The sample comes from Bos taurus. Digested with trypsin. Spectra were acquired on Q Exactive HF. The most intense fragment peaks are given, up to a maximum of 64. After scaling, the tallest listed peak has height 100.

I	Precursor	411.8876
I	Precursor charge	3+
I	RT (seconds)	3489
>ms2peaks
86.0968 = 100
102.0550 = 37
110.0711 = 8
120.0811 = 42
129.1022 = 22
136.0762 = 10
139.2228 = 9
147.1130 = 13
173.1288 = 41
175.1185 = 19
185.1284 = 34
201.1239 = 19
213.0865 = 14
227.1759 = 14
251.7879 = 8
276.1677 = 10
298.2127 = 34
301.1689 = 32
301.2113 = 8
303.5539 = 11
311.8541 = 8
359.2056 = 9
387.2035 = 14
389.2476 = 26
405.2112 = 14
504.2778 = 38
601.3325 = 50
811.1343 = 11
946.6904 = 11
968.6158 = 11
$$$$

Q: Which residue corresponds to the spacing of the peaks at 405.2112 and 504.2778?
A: The residue mass of valine (V) is 99.0684, which matches the gap of 99.0666.

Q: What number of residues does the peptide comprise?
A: 11 residues.

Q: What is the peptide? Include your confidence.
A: TVFGVEPDLTR
Probability correct: 99%

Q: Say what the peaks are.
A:
- 175.1185: y1
- 276.1677: y2
- 389.2476: y3
- 601.3325: y5
- 301.1689: y5²⁺
- 201.1239: b2
- 405.2112: b4
- 504.2778: b5
- 387.2035: b4-H2O
- 173.1288: a2
- 213.0865: PD internal
- 86.0968: immonium L/I
- 102.0550: immonium E
- 120.0811: immonium F